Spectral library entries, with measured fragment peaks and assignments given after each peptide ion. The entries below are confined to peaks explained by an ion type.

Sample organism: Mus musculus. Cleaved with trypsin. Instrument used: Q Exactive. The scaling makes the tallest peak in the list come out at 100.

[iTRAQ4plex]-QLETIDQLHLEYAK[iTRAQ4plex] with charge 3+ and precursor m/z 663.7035
- 110.071|100 imm. H
- 291.215|77 y1
- 767.442|75 y5
- 654.358|72 y4
- 525.315|55 y3
- 362.252|53 y2
- 844.453|50 b6
- 972.512|48 b7
- 145.108|44 cleaved tag
- 904.501|37 y6
- 515.295|35 b3
- 616.342|29 b4
- 636.348|26 y4-H2O
- 1085.598|25 b8
- 273.168|24 b1
- 136.076|24 imm. Y
- 452.754|24 y6^2
- 598.332|22 b4-H2O
- 729.429|18 b5
- 827.420|17 b6-NH3
- 711.416|14 b5-H2O
Match confidence: 99%

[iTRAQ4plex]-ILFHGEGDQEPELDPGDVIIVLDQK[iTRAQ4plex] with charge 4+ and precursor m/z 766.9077
- 270.108|100 internal DPG
- 419.273|63 y2
- 455.213|61 internal PELD
- 647.385|54 y4
- 291.215|52 y1
- 534.301|51 y3
- 402.246|50 y2-NH3
- 1270.619|50 b10
- 862.916|47 b14^2
- 635.813|47 b10^2
- 746.454|46 y5
- 748.861|39 b12^2
- 859.538|38 y6
- 227.103|30 internal EP
- 385.135|25 internal DPGD
- 369.177|24 internal PGDV
- 401.264|23 y2-H2O
- 1013.520|23 b8
- 145.109|18 cleaved tag
- 571.292|18 b9^2
- 185.165|18 internal VI-CO
- 518.346|17 b3
- 684.340|16 b11^2
- 120.081|16 imm. F
- 507.263|16 b8^2
- 655.406|15 b4
- 997.468|14 b17^2
- 1141.576|13 b9
- 340.186|12 internal PEL
- 213.160|11 internal VI
- 199.108|11 internal EP-CO
- 841.465|11 b6
- 972.622|10 y7
- 805.402|9 b13^2
- 627.411|9 a4
- 371.278|9 b2
- 110.071|9 imm. H
- 1724.822|9 b14
- 155.082|8 internal PG
- 482.261|7 internal PGDVI
- 853.910|7 b14-H2O^2
- 199.181|7 internal II-CO
- 1242.626|7 a10
- 227.175|7 internal II
- 258.193|6 b1
- 490.351|6 a3
Match confidence: 99%